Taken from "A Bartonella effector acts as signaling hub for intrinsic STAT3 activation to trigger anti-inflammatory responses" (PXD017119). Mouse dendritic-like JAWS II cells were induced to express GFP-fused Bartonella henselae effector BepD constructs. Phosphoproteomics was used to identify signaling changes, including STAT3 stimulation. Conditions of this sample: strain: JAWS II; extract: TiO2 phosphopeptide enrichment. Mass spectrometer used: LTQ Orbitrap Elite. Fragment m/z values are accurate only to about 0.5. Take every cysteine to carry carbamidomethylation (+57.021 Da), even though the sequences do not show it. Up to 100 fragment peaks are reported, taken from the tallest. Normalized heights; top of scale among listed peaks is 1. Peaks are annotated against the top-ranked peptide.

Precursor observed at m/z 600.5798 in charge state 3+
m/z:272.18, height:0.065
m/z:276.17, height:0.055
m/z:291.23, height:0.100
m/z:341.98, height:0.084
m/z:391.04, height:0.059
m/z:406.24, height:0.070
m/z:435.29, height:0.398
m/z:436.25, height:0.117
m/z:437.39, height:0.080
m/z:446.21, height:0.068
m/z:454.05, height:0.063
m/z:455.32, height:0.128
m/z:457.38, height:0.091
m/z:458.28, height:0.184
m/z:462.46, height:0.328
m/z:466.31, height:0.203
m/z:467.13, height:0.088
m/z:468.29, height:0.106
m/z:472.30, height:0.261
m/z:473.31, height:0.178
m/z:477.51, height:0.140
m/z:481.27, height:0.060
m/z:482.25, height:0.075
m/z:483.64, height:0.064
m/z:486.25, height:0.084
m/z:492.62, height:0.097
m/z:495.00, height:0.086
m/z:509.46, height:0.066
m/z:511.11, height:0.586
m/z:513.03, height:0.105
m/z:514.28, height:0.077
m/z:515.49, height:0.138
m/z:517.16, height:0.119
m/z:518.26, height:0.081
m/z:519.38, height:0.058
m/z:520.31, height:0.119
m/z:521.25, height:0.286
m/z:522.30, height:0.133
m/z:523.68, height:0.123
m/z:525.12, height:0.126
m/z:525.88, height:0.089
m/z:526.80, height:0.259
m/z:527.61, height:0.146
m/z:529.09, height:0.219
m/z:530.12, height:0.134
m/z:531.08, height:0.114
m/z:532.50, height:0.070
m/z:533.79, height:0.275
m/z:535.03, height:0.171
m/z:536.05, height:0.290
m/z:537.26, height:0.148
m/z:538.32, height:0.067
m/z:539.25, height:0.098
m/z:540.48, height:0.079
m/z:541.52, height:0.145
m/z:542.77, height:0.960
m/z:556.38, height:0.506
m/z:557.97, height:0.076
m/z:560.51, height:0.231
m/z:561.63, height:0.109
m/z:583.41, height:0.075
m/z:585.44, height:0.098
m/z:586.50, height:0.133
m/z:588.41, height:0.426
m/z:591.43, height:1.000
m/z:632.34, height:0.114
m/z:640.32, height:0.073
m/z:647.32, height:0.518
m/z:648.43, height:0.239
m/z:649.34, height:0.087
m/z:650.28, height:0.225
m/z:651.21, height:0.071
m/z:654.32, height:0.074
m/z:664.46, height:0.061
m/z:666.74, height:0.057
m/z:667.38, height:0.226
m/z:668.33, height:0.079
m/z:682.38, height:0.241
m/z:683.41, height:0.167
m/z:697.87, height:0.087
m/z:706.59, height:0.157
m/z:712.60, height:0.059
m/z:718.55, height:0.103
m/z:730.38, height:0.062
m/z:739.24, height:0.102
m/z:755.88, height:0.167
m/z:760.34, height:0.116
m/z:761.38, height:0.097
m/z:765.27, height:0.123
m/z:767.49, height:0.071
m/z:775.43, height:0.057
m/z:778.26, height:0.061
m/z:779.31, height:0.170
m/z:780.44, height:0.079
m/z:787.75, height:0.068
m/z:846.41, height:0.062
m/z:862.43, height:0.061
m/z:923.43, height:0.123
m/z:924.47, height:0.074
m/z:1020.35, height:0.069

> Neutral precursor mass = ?
1798.718 Da, from (m/z − 1.00728) × 3.

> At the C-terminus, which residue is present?
It is lysine (K).

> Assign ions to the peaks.
y3 +SGK: 291.23
y4 +D: 406.24
y5 +D: 521.25
y6 +E: 650.28
y7 +E: 779.31
y12 2+: 666.74
y14 2+ +IE: 787.75
b4: 468.29
b5 +D: 583.41
b6 +V: 682.38
b6 2+: 341.98
b9 2+ +GS(+79.97)D: 511.11
b11 2+ +EE: 640.32
b12 2+ +D: 697.87
y9-H3PO4 2+: 482.25
y10-H3PO4: 1020.35
b6-H2O: 664.46
b9-H3PO4: 923.43
b9-H3PO4 2+: 462.46
b10-H3PO4 2+: 526.80
b11-H3PO4 2+: 591.43
b13-H3PO4 2+: 706.59
b15-H3PO4 2+: 778.26
y5 iso1: 522.30
y6 iso1: 651.21
y7 iso1: 780.44
b9-H3PO4 iso1: 924.47

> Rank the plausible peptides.
PKIEDVGS(+79.97)DEEDDSGK [99%]

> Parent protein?
Heat shock protein HSP 90-beta (Hsp90ab1, P11499), residues 248 to 263.

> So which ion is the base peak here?
That peak, m/z 591.43, is b11-H3PO4 2+: the first 11 residues (PKIEDVGSDEE), charge 2+ after loss of phosphoric acid.